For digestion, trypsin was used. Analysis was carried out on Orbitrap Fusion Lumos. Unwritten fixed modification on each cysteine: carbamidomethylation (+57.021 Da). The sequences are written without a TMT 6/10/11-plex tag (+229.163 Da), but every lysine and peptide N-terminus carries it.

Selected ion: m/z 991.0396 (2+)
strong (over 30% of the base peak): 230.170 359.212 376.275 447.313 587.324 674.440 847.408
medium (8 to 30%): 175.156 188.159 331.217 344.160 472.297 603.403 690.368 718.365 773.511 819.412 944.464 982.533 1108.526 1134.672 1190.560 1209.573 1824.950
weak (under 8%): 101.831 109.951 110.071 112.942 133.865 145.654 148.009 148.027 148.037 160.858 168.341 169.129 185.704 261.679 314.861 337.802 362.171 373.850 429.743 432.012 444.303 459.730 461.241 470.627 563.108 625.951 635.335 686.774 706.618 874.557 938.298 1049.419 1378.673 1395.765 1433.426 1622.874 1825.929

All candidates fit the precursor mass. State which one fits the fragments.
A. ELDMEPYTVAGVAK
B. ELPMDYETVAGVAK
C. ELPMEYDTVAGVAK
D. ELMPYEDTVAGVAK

Choose A, ELDMEPYTVAGVAK.

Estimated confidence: 0.99
Ion assignments:
230.170	intact tag
331.217	a1
344.160	int PYT-18
359.212	b1
362.171	int PYT
376.275	y1
444.303	a2
447.313	y2
461.241	int PYTV
472.297	b2
587.324	b3
603.403	y4
674.440	y5
690.368	a4
718.365	b4
773.511	y6
819.412	a5
847.408	b5
874.557	y7
944.464	b6
982.533	precursor-17^2+
1134.672	y9
1190.560	b8-18
1378.673	b10
1622.874	y13